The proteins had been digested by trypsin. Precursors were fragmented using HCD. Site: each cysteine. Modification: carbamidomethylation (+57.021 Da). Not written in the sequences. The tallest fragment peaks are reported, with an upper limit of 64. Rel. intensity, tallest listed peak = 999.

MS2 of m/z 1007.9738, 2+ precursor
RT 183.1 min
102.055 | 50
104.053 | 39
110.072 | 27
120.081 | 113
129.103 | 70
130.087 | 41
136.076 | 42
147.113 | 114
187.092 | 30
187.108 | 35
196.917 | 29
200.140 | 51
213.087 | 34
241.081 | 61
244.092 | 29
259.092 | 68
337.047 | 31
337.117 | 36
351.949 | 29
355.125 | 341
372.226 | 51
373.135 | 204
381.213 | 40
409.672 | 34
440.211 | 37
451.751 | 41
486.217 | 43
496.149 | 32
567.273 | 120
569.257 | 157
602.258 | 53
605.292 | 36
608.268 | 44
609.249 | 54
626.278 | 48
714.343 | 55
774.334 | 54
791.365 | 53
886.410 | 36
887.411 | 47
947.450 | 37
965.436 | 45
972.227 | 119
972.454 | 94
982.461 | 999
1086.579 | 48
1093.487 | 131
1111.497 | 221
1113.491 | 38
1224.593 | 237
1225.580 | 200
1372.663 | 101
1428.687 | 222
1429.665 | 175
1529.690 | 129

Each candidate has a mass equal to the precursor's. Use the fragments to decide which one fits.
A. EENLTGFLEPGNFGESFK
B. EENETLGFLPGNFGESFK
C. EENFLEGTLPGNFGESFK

Choice A, EENLTGFLEPGNFGESFK. Compare the matched b and y ions: 12 for A, 7 for B and 7 for C.

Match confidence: near certain
Peak annotations: 102.06 [a1], 120.08 [imm F], 129.10 [y1-H2O], 130.09 [y1-NH3], 147.11 [y1], 241.08 [b2-H2O], 244.09 [internal EN], 259.09 [b2], 355.13 [b3-H2O], 373.14 [b3], 381.21 [y3], 486.22 [b4], 567.27 [y5], 569.26 [b5-H2O], 602.26 [internal PGNFGE], 626.28 [b6-H2O], 714.34 [y6], 774.33 [b7-NH3], 791.37 [b7], 887.41 [b8-NH3], 965.44 [y9-NH3], 982.46 [y9], 1093.49 [y10-H2O], 1111.50 [y10], 1113.49 [b10-NH3], 1224.59 [y11], 1428.69 [y13]